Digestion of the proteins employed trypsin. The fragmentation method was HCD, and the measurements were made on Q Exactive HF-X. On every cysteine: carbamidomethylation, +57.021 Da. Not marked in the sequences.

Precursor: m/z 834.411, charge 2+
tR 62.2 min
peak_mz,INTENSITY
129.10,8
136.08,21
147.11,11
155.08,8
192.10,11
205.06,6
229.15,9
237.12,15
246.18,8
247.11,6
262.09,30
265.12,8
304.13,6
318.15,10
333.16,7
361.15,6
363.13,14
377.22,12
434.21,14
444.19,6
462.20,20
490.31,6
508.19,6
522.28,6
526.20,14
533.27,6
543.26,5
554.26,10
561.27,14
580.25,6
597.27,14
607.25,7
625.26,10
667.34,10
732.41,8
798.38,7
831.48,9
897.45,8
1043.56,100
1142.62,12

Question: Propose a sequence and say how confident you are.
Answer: YTGGM[+15.9949]VPDVNQIMVK (prob. 0.99)

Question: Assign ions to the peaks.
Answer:
mz,ion
129.10,y_1-H2O
136.08,imm(Y)
147.11,y_1
205.06,int. GM[+15.9949]
229.15,y_2-NH3
237.12,a_2
246.18,y_2
247.11,b_2-H2O
262.09,int. GGM[+15.9949]
265.12,b_2
304.13,b_3-H2O
361.15,b_4-H2O
363.13,int. TGGM[+15.9949]
377.22,y_3
462.20,b_5-CH4SO
490.31,y_4
508.19,b_5-H2O
522.28,y_9²⁺
526.20,b_5
554.26,int. PDVNQ
561.27,b_6-CH4SO
597.27,a_6
607.25,b_6-H2O
625.26,b_6
667.34,int. PDVNQI
732.41,y_6
831.48,y_7
1043.56,y_9
1142.62,y_10

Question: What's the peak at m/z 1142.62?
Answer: Ion: y_10. m/z: 1142.62. Corresponds to the last 10 residues (VPDVNQIMVK), charge 1+.